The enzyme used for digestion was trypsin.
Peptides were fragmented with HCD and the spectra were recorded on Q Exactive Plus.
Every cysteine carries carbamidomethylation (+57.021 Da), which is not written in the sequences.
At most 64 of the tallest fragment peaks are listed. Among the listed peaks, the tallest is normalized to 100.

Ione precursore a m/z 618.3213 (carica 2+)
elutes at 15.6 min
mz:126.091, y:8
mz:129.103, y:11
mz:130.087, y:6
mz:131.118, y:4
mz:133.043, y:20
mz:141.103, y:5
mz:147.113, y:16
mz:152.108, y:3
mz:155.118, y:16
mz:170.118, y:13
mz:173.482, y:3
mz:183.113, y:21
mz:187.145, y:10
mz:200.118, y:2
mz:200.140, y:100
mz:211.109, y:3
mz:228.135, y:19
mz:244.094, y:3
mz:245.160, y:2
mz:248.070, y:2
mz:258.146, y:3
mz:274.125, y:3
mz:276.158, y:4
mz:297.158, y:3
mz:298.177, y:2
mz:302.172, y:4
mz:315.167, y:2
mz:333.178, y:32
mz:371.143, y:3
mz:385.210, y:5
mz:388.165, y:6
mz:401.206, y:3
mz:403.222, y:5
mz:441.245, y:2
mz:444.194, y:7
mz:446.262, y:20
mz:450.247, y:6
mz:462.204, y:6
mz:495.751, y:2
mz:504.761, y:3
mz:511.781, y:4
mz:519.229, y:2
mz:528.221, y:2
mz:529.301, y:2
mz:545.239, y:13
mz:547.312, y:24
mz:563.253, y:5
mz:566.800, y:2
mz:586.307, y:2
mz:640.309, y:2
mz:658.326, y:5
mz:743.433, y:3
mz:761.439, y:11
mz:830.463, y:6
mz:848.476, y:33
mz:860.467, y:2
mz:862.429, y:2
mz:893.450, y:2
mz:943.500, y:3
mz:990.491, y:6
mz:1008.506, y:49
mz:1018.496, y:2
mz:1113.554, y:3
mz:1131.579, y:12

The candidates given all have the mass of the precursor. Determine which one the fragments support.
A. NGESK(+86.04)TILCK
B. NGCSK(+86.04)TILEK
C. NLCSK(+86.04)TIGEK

The answer is C. Matches among the b and y ions: 2 for A, 2 for B and 11 for C.

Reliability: 90%
Peak assignments:
- 200.140: a2
- 1008.506: y8
- 848.476: y7
- 333.178: y3
- 547.312: y5
- 133.043: imm. C(cam)
- 446.262: y4
- 228.135: b2
- 147.113: y1
- 761.439: y6
- 129.103: y1-H2O
- 444.194: CSK(+86.04)-H2O internal
- 462.204: CSK(+86.04) internal
- 990.491: y8-H2O
- 130.087: y1-NH3
- 388.165: b3
- 830.463: y7-H2O
- 403.222: SK(+86.04)T internal
- 563.253: CSK(+86.04)T internal
- 385.210: SK(+86.04)T-H2O internal
- 302.172: SK(+86.04) internal
- 276.158: y2
- 211.109: b2-NH3
- 258.146: y2-H2O
- 743.433: y6-H2O
- 401.206: TIGE internal
- 371.143: b3-NH3
- 504.761: y8++
- 274.125: LC internal
- 495.751: y8-H2O++
- 529.301: y5-H2O
- 248.070: CS internal
- 315.167: y3-H2O